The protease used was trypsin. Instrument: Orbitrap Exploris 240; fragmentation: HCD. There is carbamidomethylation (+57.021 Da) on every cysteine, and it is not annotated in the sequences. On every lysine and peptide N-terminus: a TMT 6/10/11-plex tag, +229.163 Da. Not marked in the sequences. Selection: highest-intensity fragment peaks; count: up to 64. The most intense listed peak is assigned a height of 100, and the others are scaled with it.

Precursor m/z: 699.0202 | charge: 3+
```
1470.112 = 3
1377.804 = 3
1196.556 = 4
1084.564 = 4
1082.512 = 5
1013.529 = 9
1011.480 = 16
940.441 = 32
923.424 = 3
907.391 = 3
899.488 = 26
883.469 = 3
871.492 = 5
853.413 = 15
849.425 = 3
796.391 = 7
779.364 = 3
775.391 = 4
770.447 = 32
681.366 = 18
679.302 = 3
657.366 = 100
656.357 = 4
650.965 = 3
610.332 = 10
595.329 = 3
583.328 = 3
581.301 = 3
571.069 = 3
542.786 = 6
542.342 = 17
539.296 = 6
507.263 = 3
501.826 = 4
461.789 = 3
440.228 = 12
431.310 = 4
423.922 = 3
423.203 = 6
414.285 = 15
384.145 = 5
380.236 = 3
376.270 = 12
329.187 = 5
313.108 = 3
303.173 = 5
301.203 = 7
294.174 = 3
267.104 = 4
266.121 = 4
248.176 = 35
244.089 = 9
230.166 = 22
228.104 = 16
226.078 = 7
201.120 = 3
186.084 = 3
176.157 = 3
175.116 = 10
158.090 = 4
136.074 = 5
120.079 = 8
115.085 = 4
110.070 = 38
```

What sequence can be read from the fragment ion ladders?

Charge 3+ and m/z 699.0202 put the neutral mass of the precursor at 2094.039 Da.

From the C-terminus, the y series, with water plus one proton (19.018) as its origin:
y1 175.116: +156.098 = R
y2 303.173: +128.057 = Q
y3 440.228: +137.055 = H
y4 539.296: +99.068 = V
y5 610.332: +71.036 = A
y6 681.366: +71.034 = A
y7 796.391: +115.025 = D
y8 853.413: +57.022 = G
y9 940.441: +87.028 = S
y10 1011.480: +71.039 = A
y11 1082.512: +71.032 = A
y12 1196.556: +114.044 = N
Final y -> MH+: 898.49 = a stretch that the mass alone does not identify

b series, N-terminal end first, starting from the mass of a proton (1.007):
b1 301.203: +300.196 = A with the terminal +229.16
b2 414.285: +113.082 = L/I
b3 542.342: +128.057 = Q
b4 657.366: +115.024 = D
b5 770.447: +113.081 = L/I
b6 899.488: +129.041 = E
b7 1013.529: +114.041 = N
b8 1084.564: +71.035 = A

The spectrum is assigned to ALQDLENAASGDAAVHQR, calculated mass 2094.066 Da. Telling L from I takes more than these masses.

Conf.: 99%
Matched peaks:
175.116 → y1 +R
303.173 → y2 +Q
440.228 → y3 +H
539.296 → y4 +V
610.332 → y5 +A
681.366 → y6 +A
796.391 → y7 +D
853.413 → y8 +G
940.441 → y9 +S
1011.480 → y10 +A
1082.512 → y11 +A
1196.556 → y12 +N
301.203 → b1 +A
414.285 → b2 +L
542.342 → b3 +Q
657.366 → b4 +D
770.447 → b5 +L
899.488 → b6 +E
1013.529 → b7 +N
1084.564 → b8 +A
158.090 → y1-NH3
423.203 → y3-NH3
779.364 → y7-NH3
923.424 → y9-NH3
871.492 → a6
186.084 → int NA
244.089 → int QD
266.121 → int HQ
110.070 → imm H
230.166 → intact tag